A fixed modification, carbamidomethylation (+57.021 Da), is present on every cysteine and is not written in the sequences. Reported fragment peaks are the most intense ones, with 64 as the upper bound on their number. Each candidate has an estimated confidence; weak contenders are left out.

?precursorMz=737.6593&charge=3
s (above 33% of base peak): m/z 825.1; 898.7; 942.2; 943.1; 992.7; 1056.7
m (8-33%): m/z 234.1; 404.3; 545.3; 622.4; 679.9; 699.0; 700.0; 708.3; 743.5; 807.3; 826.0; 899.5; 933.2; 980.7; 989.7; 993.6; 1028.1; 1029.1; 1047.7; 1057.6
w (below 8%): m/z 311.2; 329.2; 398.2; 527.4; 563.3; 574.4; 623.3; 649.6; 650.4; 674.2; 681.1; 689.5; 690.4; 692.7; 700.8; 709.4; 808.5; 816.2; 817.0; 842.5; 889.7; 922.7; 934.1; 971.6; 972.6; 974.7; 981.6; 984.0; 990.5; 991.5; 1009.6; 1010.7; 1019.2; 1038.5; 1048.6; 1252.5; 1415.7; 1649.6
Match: VGATSFYSTCQSN(deam)GKWSN(deam)SK
Est. probability: 95%
Alternatives: none
Mods: deamidation on N13 and deamidation on N18
Elemental formula: C94H139N25O35S
Mass error: -1.1 ppm
Cleavages seen: 13 of 19
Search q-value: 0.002
Source protein: Complement C1s subcomponent (C1S, P09871)
Organism: Homo sapiens
Observed mass: 2209.956 Da
Interpreted peaks: [(825.1, "y14++"), (942.2, "y16++"), (898.7, "y15++"), (992.7, "y17++"), (1056.7, "y19++"), (1028.1, "y18++"), (700.0, "y12++"), (679.9, "y18-H2O+++"), (989.7, "b18++"), (234.1, "y2"), (1047.7, "y19-H2O++"), (807.3, "y7"), (743.5, "y13++"), (404.3, "y7++"), (980.7, "b18-H2O++ or b18-NH3++"), (708.3, "b7-H2O"), (622.4, "y5"), (933.2, "y16-H2O++ or y16-NH3++"), (545.3, "b6-H2O"), (808.5, "y7 iso1"), (1009.6, "y9"), (563.3, "b6"), (398.2, "b5-H2O"), (649.6, "y11++"), (1010.7, "y9 iso1"), (311.2, "b4-H2O"), (329.2, "b4"), (709.4, "b7-H2O iso1")]

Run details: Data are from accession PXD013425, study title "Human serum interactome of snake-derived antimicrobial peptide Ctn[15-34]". The sample is from Homo sapiens. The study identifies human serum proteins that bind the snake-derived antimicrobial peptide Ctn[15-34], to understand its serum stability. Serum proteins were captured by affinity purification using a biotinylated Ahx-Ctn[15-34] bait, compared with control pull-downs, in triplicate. Digestion was done with trypsin. These are CID spectra acquired on LTQ Orbitrap Velos. Fragment tolerance: 0.5 m/z.